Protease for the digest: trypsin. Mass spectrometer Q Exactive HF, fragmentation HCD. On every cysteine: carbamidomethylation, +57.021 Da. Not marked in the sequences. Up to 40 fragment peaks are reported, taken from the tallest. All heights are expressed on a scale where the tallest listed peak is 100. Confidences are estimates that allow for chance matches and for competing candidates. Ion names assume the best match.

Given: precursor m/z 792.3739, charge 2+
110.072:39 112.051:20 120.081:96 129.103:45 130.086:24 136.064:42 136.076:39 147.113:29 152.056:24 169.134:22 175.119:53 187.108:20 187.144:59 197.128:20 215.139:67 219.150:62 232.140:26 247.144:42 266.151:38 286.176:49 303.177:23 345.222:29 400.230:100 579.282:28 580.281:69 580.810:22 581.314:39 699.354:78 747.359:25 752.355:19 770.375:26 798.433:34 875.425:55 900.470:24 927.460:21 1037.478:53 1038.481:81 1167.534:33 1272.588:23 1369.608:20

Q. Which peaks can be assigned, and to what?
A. [(136.076, "imm Y"), (175.119, "y1"), (187.144, "a2"), (197.128, "b2-H2O"), (215.139, "b2"), (286.176, "b3"), (345.222, "y3"), (747.359, "y7"), (875.425, "y9"), (1038.481, "y10"), (1167.534, "y11"), (1369.608, "y13")]

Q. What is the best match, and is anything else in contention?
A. TLAMEYGASAEDVAR
Estimated confidence: confident